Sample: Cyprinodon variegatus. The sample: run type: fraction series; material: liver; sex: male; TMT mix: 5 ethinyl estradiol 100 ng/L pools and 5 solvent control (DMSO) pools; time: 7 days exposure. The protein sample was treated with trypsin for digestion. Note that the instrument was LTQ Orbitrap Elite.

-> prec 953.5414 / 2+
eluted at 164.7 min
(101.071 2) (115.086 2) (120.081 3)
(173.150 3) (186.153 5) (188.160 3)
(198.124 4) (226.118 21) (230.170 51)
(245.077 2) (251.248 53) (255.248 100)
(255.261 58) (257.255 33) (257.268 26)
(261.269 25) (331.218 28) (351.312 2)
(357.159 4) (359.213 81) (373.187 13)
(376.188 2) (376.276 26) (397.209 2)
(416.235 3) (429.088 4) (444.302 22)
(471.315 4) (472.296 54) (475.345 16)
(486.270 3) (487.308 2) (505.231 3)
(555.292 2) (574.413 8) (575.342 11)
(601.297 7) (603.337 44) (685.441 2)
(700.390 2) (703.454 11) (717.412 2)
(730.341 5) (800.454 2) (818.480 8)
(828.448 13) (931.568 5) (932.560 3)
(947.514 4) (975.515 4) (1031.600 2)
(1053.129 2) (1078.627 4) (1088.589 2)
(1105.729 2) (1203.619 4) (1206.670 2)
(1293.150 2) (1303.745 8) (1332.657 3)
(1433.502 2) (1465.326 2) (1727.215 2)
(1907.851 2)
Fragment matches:
mz,ion
101.071,Imm-Q
120.081,Imm-F
198.124,internal PQ-CO
226.118,internal PQ
230.170,intact tag
245.077,internal DE
331.218,a1
357.159,internal MPQ
359.213,b1
373.187,internal PQF
376.188,internal FLD
376.276,y1
444.302,a2
472.296,b2
475.345,y2
486.270,internal PQFL
505.231,internal FLDE
574.413,y3
575.342,a3
601.297,internal PQFLD
603.337,b3
685.441,y4-H2O
700.390,b4
703.454,y4
730.341,internal PQFLDE
800.454,a5
818.480,y5
828.448,b5
931.568,y6
975.515,b6
1078.627,y7
1203.619,b8
1303.745,y9
1332.657,b9
Putative peptide: [TMT6plex]-EIMPQFLDEVVK[TMT6plex] - 0.99
Molecular formula: C82[13C]8H146N16[15N]2O24S
Calculated mass: 1905.0687 Da
Mass error: -0.2 ppm
Matched intensity: 57%
Backbone bonds with an ion: 11 of 11
Source protein: Aldehyde dehydrogenase 9 family, member A1a, tandem duplicate 2 (A0A3Q2CWT6)
Protein's organism: Cyprinodon variegatus